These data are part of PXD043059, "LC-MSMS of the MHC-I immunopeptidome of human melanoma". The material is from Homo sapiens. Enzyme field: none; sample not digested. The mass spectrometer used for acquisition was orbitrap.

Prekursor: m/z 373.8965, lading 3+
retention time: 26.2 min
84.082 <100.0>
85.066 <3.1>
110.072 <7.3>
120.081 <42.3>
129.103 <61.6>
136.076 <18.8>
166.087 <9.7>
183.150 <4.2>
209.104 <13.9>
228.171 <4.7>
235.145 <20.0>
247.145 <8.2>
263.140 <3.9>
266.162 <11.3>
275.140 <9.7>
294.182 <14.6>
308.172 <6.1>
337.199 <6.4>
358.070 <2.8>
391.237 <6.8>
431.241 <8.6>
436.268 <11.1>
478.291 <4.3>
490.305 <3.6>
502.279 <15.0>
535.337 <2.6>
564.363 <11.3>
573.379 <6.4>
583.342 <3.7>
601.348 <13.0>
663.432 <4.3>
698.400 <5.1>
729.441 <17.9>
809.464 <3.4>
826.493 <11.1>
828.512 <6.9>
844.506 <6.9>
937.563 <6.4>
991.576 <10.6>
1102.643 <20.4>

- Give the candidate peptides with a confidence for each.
  KYVKVAHKF
Confidence: 99%

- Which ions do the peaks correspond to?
  immonium K-NH3 at 84.082 | immonium H at 110.072 | immonium F at 120.081 | immonium Y at 136.076 | y1 at 166.087 | b2-NH3 at 275.140 | y2 at 294.182 | internal VAH at 308.172 | internal AHK at 337.199 | b3 at 391.237 | y3 at 431.241 | internal KVAH at 436.268 | internal YVKV at 490.305 | y4 at 502.279 | y5 at 601.348 | y6 at 729.441 | b7-NH3 at 809.464 | b7 at 826.493 | y7 at 828.512 | b8-NH3 at 937.563 | y8 at 991.576